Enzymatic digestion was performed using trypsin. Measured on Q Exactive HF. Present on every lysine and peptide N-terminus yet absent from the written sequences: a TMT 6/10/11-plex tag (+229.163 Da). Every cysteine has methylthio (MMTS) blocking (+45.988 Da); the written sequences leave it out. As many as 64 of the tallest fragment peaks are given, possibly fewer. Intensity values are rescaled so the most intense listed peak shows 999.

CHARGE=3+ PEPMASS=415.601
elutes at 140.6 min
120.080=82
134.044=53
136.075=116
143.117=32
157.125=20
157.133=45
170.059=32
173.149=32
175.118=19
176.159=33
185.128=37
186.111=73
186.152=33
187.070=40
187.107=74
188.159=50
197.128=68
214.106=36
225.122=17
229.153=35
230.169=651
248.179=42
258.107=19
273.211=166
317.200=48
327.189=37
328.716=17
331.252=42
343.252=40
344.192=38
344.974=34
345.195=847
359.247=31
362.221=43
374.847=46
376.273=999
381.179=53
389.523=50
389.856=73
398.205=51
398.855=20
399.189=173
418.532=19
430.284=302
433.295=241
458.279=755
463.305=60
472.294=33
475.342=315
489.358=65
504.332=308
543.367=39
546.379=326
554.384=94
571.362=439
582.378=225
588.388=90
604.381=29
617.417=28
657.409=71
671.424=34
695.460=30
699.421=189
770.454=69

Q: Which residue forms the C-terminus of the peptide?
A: Lysine (K).

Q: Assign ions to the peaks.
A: y1+ (376.273); y2+ (475.342); y3+ (546.379); b1+ (345.195); b2+ (458.279); b3+ (571.362); b4+ (699.421); b5+ (770.454); y1-NH3+ (359.247); y4-NH3+ (657.409); a1+ (317.200); a2+ (430.284); a3+ (543.367); a4+ (671.424); whole tag (230.169)

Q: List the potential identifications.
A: DILQAVK (0.99)

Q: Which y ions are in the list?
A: y1, y2 and y3.

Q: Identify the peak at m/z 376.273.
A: m/z 376.273 corresponds to y1+, i.e. the last residue (K), charge 1+.

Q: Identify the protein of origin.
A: Protein Niban 2 (Niban2, Q8R1F1, Mus musculus), residues 548 to 554 (shared; other genes: 2).

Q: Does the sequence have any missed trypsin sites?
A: Zero missed sites.